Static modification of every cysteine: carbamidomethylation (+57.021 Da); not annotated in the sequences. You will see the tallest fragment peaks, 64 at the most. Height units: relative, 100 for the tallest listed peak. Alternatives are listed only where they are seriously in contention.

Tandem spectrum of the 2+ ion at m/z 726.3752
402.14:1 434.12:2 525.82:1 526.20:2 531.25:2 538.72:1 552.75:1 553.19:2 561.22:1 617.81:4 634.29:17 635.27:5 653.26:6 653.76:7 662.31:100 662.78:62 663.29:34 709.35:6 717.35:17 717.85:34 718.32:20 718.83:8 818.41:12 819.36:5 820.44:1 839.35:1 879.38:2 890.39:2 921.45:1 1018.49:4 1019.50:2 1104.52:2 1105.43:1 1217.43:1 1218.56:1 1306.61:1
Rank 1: YNRAEMREAIAK, very strong
Modifications: none; Calculated monoisotopic mass: 1450.7351 Da; Explained intensity: 26%; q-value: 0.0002; Protein match: Phosphoribulokinase (BAE27_08340, A0A1E7YM60); Residues: 47-58; Taxon: Acidithiobacillus caldus; Measured neutral mass: 1450.736 Da
Fragment matches:
531.25	y5
818.41	y7
1018.49	y9
634.29	b5
617.81	b10²⁺
653.26	b11²⁺
1104.52	b9-NH3
717.35	precursor-H2O²⁺
718.32	precursor-NH3²⁺
635.27	b5 M+1
819.36	y7 M+1
1019.50	y9 M+1
1105.43	b9-NH3 M+1

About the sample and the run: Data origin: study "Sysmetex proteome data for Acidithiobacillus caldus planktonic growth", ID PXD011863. This one is from Acidithiobacillus caldus. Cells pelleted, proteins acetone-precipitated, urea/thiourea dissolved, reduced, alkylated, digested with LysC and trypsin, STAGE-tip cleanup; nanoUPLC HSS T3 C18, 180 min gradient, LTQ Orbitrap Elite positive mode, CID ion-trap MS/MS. Recorded for this sample: material: planktonic cells. The peptides result from digestion with trypsin. MS instrument: LTQ Orbitrap Elite. Fragment masses are of low resolution, good to about 0.5 m/z.